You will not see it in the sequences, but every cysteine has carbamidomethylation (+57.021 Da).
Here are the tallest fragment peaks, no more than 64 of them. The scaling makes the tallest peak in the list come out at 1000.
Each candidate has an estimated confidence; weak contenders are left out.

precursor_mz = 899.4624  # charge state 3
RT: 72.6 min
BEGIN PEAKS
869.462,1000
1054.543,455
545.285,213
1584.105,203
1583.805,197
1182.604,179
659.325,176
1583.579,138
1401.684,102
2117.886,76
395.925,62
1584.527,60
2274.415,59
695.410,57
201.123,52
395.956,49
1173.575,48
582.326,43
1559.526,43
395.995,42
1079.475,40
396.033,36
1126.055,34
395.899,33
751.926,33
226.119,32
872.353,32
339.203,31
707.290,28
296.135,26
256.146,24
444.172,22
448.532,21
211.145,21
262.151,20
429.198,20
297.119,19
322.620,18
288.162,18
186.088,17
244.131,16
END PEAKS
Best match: DKGPAILAEDYLDIQGQPINPWSR - fairly confident, 90%
Calculated mass: 2695.3606 Da | Share of listed intensity explained: 64% | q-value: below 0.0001 | Order not shown by the fragments: D1-K2, G3-I6, A8-Y11, L12-D13, G16-Q17, P18-I19, P21-W22, S23-R24
Assignments: 186.09 -> internal QG, 211.15 -> internal PI, 226.12 -> b2-18, 244.13 -> b2, 262.15 -> y2, 339.20 -> b7-18^2, 429.20 -> internal LAED, 545.29 -> y4, 582.33 -> b6, 659.33 -> y5, 695.41 -> b7, 869.46 -> y7, 1054.54 -> y9, 1173.58 -> b11, 1182.60 -> y10, 1401.68 -> b13

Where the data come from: The sample under study is from Schistosoma mansoni. Recorded for this sample: material: esophageal fragment; time: adult, 45 days after mouse infection. Proteolysis was carried out with trypsin.